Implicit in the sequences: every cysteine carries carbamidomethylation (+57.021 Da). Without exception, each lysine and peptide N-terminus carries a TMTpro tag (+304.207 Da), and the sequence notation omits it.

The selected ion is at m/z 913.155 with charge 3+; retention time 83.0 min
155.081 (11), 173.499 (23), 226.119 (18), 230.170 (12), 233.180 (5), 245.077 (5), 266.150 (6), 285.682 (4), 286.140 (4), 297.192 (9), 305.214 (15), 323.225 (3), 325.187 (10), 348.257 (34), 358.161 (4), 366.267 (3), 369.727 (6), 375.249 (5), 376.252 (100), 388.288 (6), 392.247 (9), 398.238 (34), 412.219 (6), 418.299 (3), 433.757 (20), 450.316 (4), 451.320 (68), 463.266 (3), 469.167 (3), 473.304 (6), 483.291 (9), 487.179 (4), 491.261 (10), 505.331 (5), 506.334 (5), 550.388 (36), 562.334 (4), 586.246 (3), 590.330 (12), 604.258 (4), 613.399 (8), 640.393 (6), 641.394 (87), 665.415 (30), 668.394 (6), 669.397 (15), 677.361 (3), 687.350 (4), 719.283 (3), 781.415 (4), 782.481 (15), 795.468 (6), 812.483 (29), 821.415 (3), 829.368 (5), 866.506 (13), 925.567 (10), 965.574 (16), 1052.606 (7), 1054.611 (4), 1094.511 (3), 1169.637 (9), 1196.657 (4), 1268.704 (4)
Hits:
1. APPAPGAVSGSSGEVDELFDVK (almost certain, 99%)
Monoisotopic mass: 2736.4467 Da | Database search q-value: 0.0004 | Precursor neutral mass: 2736.443 Da | Order taken from the database: P3-A4, P5-G6, G10-S11, S12-E14
Assignments:
* 376.252 = b1
* 641.394 = b4
* 451.320 = y1
* 550.388 = y2
* 348.257 = a1
* 665.415 = y3
* 812.483 = y4
* 226.119 = internal APG
* 965.574 = b8
* 305.214 = tag ion
* 866.506 = b7
* 155.081 = internal PG
* 925.567 = y5
* 325.187 = internal PGAV
* 491.261 = internal PPAPGA
* 1169.637 = y7
* 613.399 = a4
* 1052.606 = b9
* 473.304 = b2
* 412.219 = internal PGAVS
* 795.468 = b6
* 266.150 = internal PPA
* 245.077 = internal DE
* 358.161 = internal DEL
* 1268.704 = y8
* 286.140 = internal GEV
* 1054.611 = y6
* 1196.657 = b11

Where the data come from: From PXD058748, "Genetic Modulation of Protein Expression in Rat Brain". Taxonomy: Rattus norvegicus. The sample: material: whole brain. Proteolysis was carried out with trypsin. Recorded with HCD fragmentation (instrument: Orbitrap Fusion).